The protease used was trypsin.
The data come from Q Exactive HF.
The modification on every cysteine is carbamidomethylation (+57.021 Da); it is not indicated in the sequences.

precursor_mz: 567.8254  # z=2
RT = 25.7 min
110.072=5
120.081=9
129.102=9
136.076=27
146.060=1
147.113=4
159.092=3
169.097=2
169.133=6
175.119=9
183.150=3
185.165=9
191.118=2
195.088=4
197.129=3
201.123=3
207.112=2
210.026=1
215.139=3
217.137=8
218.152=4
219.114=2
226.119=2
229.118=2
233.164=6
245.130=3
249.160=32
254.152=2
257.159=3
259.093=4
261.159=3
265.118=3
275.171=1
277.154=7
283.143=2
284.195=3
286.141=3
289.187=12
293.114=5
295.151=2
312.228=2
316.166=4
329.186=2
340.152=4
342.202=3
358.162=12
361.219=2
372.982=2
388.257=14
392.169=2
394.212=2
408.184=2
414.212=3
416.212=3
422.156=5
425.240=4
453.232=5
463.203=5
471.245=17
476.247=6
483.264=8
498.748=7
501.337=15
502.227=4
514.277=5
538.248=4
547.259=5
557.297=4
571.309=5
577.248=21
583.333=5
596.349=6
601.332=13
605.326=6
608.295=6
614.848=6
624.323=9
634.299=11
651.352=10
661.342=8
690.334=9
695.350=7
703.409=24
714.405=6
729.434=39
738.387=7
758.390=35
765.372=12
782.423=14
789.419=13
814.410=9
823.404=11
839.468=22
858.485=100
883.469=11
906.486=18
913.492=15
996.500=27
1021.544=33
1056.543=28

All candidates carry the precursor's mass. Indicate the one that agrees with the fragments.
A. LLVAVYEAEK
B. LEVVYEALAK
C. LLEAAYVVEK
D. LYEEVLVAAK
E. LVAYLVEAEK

The answer is LYEEVLVAAK, option D.

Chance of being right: 99%
Fragment assignments:
| m/z | ion |
|---|---|
| 129.102 | y1-18 |
| 136.076 | imm(Y) |
| 147.113 | y1 |
| 201.123 | y2-17 |
| 218.152 | y2 |
| 249.160 | a2 |
| 277.154 | b2 |
| 284.195 | int(LVA) |
| 289.187 | y3 |
| 312.228 | int(VLV) |
| 340.152 | int(EEV-18) |
| 342.202 | int(EVL) |
| 358.162 | int(EEV) |
| 388.257 | y4 |
| 422.156 | int(YEE) |
| 471.245 | int(EEVL) |
| 501.337 | y5 |
| 634.299 | b5 |
| 858.485 | y8 |
| 1021.544 | y9 |